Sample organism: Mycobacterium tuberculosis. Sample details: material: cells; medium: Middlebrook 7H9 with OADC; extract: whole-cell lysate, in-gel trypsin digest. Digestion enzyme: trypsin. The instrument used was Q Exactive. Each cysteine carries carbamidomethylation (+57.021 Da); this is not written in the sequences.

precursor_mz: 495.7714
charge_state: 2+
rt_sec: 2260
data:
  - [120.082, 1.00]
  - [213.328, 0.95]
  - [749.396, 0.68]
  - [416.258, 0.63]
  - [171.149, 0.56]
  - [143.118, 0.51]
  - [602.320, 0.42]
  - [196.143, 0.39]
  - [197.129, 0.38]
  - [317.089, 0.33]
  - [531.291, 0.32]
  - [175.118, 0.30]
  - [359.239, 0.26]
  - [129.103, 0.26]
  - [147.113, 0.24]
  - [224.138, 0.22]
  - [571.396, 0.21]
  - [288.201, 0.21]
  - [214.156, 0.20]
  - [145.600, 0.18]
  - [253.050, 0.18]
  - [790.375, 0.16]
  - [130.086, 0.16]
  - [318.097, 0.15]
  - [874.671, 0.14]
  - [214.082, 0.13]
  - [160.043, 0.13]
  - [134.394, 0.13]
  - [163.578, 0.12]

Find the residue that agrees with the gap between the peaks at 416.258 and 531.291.
The gap amounts to 115.033; the matching residue is aspartate (D) at residue mass 115.027.

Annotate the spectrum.
imm F = 120.08, y(1) = 175.12, a(2) = 214.16, b(2)-H2O = 224.14, y(2) = 288.20, y(4) = 416.26, y(5) = 531.29, y(6) = 602.32, y(7) = 749.40

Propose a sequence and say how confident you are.
QLFADAGIR
Conf.: firm

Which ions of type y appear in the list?
y1, y2, y4, y5, y6 and y7.

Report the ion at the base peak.
m/z 120.082 is labelled imm F, which refers to the immonium ion of phenylalanine.

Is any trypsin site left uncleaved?
The peptide contains none.